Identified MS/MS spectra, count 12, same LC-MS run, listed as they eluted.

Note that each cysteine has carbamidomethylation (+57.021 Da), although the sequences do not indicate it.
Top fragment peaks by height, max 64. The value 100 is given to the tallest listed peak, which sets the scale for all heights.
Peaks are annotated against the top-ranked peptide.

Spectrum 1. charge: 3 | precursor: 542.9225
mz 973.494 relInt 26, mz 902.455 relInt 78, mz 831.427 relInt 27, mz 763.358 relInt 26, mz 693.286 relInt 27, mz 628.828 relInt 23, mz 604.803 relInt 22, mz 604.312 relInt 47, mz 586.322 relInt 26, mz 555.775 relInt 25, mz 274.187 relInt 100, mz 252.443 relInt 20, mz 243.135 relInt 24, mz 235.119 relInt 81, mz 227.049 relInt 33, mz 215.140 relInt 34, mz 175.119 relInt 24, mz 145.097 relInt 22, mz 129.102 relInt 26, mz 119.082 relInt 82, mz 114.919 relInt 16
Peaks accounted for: 586.322 = y6, 831.427 = y9 +SAS, 902.455 = y10 +A, 973.494 = y11 +A, 555.775 = y12^2 +H, 604.312 = y13^2 +P, 763.358 = y16^2 +CSA, 129.102 = y1-18
Suggested sequence: TCSAPHAASASPTSGPK (high)
Molecular formula: C66H107N21O25S
Protein match: Uncharacterized protein (TGGT1_314540, S7UTB1)
Organism: Toxoplasma gondii

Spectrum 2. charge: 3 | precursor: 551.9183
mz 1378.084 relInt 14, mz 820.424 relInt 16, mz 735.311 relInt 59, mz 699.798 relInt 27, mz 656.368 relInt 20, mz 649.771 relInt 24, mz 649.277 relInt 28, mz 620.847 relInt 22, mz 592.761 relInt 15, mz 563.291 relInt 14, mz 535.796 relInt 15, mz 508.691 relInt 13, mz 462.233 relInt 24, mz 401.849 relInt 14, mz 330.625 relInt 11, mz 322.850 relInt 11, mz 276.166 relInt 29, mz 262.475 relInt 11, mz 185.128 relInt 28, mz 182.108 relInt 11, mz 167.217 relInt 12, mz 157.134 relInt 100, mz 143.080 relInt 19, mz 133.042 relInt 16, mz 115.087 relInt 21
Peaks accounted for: 276.166 = y2 +TR, 462.233 = y4 +GE, 820.424 = y7 +TKE, 649.277 = y11^2, 699.798 = y12^2 +T, 735.311 = y13^2 +A, 185.128 = b2 +AL, 157.134 = a2, 133.042 = imm(C(cam))
Suggested sequence: ALATDCSDTKEGETR (high)
Molecular formula: C64H108N20O29S
Protein match: Methyltransferase domain-containing protein (TGGT1_247590, S7W9T9)
Organism: Toxoplasma gondii

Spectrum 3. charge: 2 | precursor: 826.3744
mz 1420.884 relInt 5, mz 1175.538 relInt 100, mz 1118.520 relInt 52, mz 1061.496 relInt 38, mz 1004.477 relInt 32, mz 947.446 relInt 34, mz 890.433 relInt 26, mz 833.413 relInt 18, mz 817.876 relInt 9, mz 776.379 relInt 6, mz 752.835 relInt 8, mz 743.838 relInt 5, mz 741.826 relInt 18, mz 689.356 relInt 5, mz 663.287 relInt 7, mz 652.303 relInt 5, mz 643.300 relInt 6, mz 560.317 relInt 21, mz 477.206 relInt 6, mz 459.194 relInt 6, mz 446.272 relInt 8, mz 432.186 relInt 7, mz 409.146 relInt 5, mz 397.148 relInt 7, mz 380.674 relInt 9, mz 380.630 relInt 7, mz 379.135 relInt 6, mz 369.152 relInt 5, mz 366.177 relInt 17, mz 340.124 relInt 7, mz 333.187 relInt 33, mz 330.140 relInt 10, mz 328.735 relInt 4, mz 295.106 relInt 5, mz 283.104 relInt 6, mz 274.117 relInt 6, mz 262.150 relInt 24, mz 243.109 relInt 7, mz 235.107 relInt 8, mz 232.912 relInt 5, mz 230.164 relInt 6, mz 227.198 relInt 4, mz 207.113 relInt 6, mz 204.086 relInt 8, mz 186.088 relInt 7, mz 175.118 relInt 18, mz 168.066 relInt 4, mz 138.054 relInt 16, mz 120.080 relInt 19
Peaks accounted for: 175.118 = y1 +R, 262.150 = y2 +S, 333.187 = y3 +A, 446.272 = y4 +L, 560.317 = y5 +N, 689.356 = y6 +E, 776.379 = y7 +S, 833.413 = y8 +G, 890.433 = y9 +G, 947.446 = y10 +G, 1004.477 = y11 +G, 1061.496 = y12 +G, 1118.520 = y13 +G, 1175.538 = y14 +G, 652.303 = y15^2 +Q, 752.835 = y18^2 +SGG, 235.107 = b2 +FS, 477.206 = b5 +GGQ, 643.300 = y15-18^2, 743.838 = y18-18^2, 274.117 = b3-18, 459.194 = b5-18, 207.113 = a2, 186.088 = internal-GQ, 243.109 = internal-GGQ, 330.140 = internal-SGGQ, 120.080 = imm(F)
Suggested sequence: FSGGQGGGGGGGSENLASR (very high)
Molecular formula: C65H102N24O27
Protein match: KH domain protein (TGGT1_280370, S7UUK8)
Organism: Toxoplasma gondii

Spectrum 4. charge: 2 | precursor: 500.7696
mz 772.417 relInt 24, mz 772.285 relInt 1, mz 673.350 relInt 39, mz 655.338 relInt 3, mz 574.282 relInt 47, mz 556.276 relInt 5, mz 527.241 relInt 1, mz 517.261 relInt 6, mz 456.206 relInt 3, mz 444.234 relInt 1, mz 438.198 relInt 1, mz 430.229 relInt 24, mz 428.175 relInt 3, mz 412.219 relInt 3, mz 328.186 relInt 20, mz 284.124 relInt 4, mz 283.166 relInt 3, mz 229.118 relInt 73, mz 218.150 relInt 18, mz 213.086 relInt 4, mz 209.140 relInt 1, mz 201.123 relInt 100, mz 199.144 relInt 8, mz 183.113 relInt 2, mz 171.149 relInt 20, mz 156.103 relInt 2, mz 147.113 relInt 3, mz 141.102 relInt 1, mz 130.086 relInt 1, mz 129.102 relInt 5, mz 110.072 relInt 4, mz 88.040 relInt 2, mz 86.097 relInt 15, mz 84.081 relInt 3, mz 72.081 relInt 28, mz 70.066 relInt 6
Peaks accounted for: 147.113 = y1 +K, 218.150 = y2 +A, 430.229 = y4 +PD, 517.261 = y5 +S, 574.282 = y6 +G, 673.350 = y7 +V, 772.417 = y8 +V, 229.118 = b2 +DI, 328.186 = b3 +V, 129.102 = y1-18, 130.086 = y1-17, 412.219 = y4-18, 556.276 = y6-18, 655.338 = y7-18, 88.040 = a1, 201.123 = a2, 171.149 = internal-VV-28, 199.144 = internal-VV, 213.086 = internal-PD, 284.124 = internal-PDA, 70.066 = imm(P), 72.081 = imm(V), 84.081 = imm(K-17), 86.097 = imm(L/I)
Suggested sequence: DIVVGSPDAK (very high)
Molecular formula: C43H73N11O16
Protein match: Pyrophosphate--fructose 6-phosphate 1-phosphotransferase (TGGT1_226960, A0A125YKV5)
Organism: Toxoplasma gondii

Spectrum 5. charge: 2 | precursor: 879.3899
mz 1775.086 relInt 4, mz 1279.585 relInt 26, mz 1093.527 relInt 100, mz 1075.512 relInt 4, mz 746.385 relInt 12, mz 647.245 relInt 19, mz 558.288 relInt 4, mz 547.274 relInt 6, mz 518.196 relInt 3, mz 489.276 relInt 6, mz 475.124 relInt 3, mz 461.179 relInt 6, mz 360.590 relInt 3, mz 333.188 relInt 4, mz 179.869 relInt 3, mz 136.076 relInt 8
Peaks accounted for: 333.188 = y3 +GTR, 489.276 = y5 +GV, 746.385 = y8 +GAE, 1093.527 = y11 +PSY, 547.274 = y11^2, 1279.585 = y13 +GE, 1075.512 = y11-18, 461.179 = b6-18, 518.196 = b7-18, 647.245 = b8-18, 136.076 = imm(Y)
Suggested sequence: GGSGGYGEPSYGAEGVGTR (high)
Molecular formula: C73H108N22O29
Protein match: DNA-directed RNA polymerase subunit beta (TGGT1_258210, A0A125YPG5)
Organism: Toxoplasma gondii

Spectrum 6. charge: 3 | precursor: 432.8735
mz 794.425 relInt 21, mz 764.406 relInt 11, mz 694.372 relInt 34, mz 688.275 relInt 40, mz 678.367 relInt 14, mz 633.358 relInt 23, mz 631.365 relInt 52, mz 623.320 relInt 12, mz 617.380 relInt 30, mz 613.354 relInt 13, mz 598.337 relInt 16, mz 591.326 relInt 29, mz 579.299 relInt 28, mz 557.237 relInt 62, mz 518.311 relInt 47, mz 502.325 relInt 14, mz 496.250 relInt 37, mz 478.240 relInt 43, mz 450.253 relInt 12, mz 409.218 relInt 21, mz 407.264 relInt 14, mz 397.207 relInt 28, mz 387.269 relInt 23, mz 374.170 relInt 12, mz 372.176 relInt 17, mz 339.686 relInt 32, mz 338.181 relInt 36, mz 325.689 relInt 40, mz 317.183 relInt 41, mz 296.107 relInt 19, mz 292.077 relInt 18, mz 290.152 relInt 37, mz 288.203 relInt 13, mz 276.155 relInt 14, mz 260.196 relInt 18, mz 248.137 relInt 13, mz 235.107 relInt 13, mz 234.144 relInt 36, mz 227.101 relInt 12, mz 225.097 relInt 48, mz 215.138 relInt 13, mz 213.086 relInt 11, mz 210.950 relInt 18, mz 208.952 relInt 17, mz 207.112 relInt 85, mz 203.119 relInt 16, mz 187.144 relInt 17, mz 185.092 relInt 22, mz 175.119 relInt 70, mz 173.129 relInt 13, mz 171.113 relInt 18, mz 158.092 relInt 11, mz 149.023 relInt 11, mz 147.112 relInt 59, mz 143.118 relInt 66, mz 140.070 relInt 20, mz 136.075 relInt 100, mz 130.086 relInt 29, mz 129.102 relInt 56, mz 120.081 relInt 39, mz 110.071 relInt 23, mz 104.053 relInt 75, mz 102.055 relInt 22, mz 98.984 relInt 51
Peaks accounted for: 147.112 = y1 +K, 234.144 = y2 +S, 397.207 = y3 +Y, 557.237 = y4 +C, 688.275 = y5 +M, 225.097 = b2 +SH, 338.181 = b3 +L, 409.218 = b4 +A, 496.250 = b5 +S, 129.102 = y1-18, 130.086 = y1-17, 478.240 = b5-18, 591.326 = b6-18, 104.053 = imm(M), 110.071 = imm(H), 136.075 = imm(Y)
Suggested sequence: SHLASIMCYSK (very high)
Molecular formula: C55H89N15O17S2
Protein match: MIC2-associated protein M2AP (TGGT1_214940, A0A125YM06)
Organism: Toxoplasma gondii

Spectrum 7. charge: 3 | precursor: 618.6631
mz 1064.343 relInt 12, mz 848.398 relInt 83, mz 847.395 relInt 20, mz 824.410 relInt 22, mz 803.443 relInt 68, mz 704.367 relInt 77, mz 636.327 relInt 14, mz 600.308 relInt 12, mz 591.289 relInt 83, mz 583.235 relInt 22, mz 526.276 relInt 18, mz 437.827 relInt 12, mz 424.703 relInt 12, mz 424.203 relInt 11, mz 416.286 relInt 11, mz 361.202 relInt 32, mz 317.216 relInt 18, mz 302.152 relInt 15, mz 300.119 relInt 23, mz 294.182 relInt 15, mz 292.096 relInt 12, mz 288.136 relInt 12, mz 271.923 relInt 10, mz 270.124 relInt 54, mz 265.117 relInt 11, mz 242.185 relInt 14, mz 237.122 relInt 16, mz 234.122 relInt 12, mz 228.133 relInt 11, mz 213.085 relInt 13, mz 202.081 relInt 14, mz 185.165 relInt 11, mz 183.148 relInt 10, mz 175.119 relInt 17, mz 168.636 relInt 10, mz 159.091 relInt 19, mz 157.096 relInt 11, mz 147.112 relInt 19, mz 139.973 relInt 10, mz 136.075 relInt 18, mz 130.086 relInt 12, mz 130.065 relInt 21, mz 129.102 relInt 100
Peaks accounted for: 175.119 = y1 +R, 361.202 = y2 +W, 591.289 = y4 +TE, 704.367 = y5 +I, 803.443 = y6 +V, 242.185 = b2 +LK, 824.410 = b8, 526.276 = b10^2 +VQ, 600.308 = y10-17^2, 300.119 = internal-PSD, 583.235 = internal-PSDPAD, 159.091 = imm(W)
Suggested sequence: LKPSDPADVQVITEWR (high)
Molecular formula: C83H132N22O26
Protein match: Transmembrane protein (TGGT1_293440, A0A125YRE0)
Organism: Toxoplasma gondii

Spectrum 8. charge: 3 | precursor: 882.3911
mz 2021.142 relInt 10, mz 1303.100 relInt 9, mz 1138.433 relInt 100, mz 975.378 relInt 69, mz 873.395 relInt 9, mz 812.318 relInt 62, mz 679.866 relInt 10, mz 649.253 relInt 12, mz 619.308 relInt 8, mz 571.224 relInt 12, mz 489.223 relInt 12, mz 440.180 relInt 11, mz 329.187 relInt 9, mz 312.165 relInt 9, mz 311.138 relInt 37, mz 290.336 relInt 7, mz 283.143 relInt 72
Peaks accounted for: 489.223 = y4, 649.253 = y5 +C, 812.318 = y6 +Y, 975.378 = y7 +Y, 1138.433 = y8 +Y, 311.138 = b2 +YF, 440.180 = b3 +E, 571.224 = b4 +M, 312.165 = y3-17, 283.143 = a2
Suggested sequence: YFEMVKPEQQNIYYYCCPGR (high)
Molecular formula: C119H169N29O34S3
Protein match: Putative heat shock protein 75 (TGGT1_292920, A0A125YFW1)
Organism: Toxoplasma gondii

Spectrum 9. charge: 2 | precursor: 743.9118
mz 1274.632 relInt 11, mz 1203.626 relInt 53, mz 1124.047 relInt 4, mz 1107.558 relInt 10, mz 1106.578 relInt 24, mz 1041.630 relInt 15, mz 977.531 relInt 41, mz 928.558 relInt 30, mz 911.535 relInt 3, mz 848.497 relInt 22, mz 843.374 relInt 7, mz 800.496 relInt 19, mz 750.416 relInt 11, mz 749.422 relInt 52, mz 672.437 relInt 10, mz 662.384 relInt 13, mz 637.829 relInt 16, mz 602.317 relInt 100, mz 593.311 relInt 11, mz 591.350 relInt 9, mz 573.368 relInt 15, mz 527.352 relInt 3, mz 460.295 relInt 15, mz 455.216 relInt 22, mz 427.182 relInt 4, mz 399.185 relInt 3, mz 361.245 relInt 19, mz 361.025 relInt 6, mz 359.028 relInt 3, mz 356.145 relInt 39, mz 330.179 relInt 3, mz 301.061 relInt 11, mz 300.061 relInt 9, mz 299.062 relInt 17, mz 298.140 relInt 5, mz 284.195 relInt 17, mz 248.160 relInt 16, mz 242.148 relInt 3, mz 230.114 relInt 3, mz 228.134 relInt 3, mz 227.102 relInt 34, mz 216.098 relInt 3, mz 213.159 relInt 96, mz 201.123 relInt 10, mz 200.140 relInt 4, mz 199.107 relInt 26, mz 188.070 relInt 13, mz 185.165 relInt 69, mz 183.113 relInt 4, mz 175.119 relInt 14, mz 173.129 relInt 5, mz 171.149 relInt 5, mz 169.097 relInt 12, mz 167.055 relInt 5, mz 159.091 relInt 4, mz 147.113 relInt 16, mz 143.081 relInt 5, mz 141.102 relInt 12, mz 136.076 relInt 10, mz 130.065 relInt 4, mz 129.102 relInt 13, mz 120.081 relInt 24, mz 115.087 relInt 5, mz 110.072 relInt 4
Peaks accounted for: 147.113 = y1 +K, 248.160 = y2 +T, 361.245 = y3 +L, 591.350 = y5 +MV, 662.384 = y6 +A, 749.422 = y7 +S, 848.497 = y8 +V, 977.531 = y9 +E, 1106.578 = y10 +E, 1203.626 = y11 +P, 602.317 = y11^2, 637.829 = y12^2 +A, 213.159 = b2 +VL, 284.195 = b3 +A, 129.102 = y1-18, 593.311 = y11-18^2, 185.165 = a2, 141.102 = internal-AP-28, 169.097 = internal-AP, 199.107 = internal-PE-28, 227.102 = internal-PE, 298.140 = internal-APE, 356.145 = internal-PEE, 427.182 = internal-APEE, 455.216 = internal-PEEV
Suggested sequence: VLAPEEVSAMVLTK (very high)
Molecular formula: C66H115N15O21S
Protein match: Chaperonin protein BiP (TGGT1_311720, A0A125YJG4)
Organism: Toxoplasma gondii

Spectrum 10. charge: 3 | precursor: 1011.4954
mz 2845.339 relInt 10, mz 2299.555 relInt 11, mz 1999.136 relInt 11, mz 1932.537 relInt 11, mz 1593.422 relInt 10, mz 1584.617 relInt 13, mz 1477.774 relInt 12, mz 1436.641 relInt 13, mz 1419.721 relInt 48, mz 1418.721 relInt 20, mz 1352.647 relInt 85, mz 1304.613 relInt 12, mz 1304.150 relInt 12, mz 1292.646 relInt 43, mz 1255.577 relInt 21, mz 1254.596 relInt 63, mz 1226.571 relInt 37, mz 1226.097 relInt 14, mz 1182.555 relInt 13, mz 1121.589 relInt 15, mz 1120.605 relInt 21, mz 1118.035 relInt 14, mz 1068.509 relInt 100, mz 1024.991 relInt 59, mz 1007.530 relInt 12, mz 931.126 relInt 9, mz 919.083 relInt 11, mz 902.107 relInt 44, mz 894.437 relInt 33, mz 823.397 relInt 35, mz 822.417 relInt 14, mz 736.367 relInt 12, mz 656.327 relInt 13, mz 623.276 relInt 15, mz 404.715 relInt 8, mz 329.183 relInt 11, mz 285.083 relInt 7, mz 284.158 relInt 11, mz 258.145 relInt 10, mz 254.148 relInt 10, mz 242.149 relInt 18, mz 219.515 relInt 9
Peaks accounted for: 623.276 = y5, 736.367 = y6 +L, 823.397 = y7 +S, 894.437 = y8 +A, 1007.530 = y9 +L, 1120.605 = y10 +L, 1292.646 = y12 +GD, 1477.774 = y14 +GK, 1024.991 = y19^2, 1068.509 = y20^2 +S, 1118.035 = y21^2 +V, 1182.555 = y22^2 +E, 1226.097 = y23^2 +S, 1254.596 = y24^2 +G, 1304.150 = y25^2 +V, 1352.647 = y26^2 +P, 242.149 = b3 +VAA, 329.183 = b4 +S, 2845.339 = y28-17, 1304.613 = b27-18^2, 254.148 = internal-PVG
Suggested sequence: VAASPVGSEVSPSEEEGKGDLLASLSETMR (very high)
Molecular formula: C126H210N34O50S
Protein match: cysteine--tRNA ligase (TGGT1_299810, S7UGP2)
Organism: Toxoplasma gondii

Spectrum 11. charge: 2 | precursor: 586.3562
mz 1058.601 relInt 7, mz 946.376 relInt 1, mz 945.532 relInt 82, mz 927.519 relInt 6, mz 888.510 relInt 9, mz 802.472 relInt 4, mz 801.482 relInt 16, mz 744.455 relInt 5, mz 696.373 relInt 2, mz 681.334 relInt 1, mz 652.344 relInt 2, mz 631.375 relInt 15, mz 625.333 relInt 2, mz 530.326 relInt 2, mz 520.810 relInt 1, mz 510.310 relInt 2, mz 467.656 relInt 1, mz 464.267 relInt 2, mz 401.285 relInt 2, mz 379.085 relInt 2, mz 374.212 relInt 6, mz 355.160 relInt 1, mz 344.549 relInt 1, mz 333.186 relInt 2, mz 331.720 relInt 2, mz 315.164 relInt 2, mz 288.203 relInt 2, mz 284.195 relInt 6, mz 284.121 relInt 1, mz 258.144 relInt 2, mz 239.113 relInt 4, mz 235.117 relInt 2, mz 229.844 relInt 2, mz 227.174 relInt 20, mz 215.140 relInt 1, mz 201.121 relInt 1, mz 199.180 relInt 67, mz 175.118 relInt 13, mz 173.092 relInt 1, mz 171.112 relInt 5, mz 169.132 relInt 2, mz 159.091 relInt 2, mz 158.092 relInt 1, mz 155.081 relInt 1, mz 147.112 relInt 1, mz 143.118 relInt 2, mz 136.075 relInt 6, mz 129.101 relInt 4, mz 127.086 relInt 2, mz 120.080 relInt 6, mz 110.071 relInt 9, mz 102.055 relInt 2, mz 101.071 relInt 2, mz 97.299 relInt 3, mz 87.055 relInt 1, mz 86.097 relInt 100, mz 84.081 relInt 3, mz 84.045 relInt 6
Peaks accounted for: 175.118 = y1 +R, 288.203 = y2 +L, 401.285 = y3 +L, 530.326 = y4 +E, 631.375 = y5 +T, 744.455 = y6 +L, 801.482 = y7 +G, 888.510 = y8 +S, 945.532 = y9 +G, 227.174 = b2 +LL, 284.195 = b3 +G, 158.092 = y1-17, 927.519 = y9-18, 464.267 = y9-18^2, 520.810 = y10-18^2, 199.180 = a2, 143.118 = internal-LG-28, 171.112 = internal-LG, 215.140 = internal-LT, 258.144 = internal-LGS, 315.164 = internal-LGSG, 84.045 = imm(E-18), 86.097 = imm(L/I), 102.055 = imm(E)
Suggested sequence: LLGSGLTELLR (very high)
Molecular formula: C52H94N14O16
Protein match: AMP-binding enzyme domain-containing protein (TGGT1_310080, S7USA9)
Organism: Toxoplasma gondii

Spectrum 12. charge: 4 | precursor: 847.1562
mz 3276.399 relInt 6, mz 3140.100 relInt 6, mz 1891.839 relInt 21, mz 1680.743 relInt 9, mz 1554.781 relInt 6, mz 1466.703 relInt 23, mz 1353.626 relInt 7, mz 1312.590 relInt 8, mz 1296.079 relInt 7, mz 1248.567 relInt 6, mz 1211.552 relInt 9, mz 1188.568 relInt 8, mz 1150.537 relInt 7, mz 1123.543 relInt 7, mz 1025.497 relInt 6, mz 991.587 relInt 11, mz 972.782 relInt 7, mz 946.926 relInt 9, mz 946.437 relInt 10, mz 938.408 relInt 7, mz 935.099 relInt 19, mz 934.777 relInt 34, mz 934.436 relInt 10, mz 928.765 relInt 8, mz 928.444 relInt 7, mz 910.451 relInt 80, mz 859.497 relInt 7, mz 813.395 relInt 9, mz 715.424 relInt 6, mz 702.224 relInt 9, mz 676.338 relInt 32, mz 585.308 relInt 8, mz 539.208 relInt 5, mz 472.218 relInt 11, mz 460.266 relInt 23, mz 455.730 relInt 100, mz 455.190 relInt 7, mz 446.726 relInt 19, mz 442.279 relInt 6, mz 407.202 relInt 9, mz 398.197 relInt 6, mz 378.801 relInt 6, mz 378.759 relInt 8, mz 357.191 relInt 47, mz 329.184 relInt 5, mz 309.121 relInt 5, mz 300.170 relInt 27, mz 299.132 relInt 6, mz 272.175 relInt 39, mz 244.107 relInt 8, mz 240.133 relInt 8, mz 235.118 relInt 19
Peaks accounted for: 460.266 = y3 +WVR, 676.338 = y5 +TD, 813.395 = y6 +H, 407.202 = y6^2, 910.451 = y7 +P, 455.730 = y7^2, 1211.552 = y10 +DAD, 1312.590 = y11 +T, 1123.543 = y18^2, 934.436 = y23^3, 972.782 = y24^3 +D, 300.170 = b2 +IW, 357.191 = b3 +G, 585.308 = b5 +LD, 398.197 = y6-18^2, 446.726 = y7-18^2, 272.175 = a2, 235.118 = internal-PH, 244.107 = internal-WG, 299.132 = internal-PNS, 472.218 = internal-WGLD
Suggested sequence: IWGLDPNSQEWQQLHQLTDADPHTDWVR (high)
Molecular formula: C151H217N43O47
Protein match: WD domain, G-beta repeat-containing protein (TGGT1_201700, A0A125YTV7)
Organism: Toxoplasma gondii

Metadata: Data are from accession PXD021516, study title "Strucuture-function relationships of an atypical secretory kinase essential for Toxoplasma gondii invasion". Sample origin: Toxoplasma gondii GT1. Toxoplasma gondii tachyzoites with the rhoptry kinase RON13 knocked down were compared with parental parasites. RON4 was immunoprecipitated and analysed by mass spectrometry to study the RON complex. The study aims to show how RON13 affects phosphorylation and invasion. The proteins were cleaved with trypsin. Acquired on Q Exactive Plus.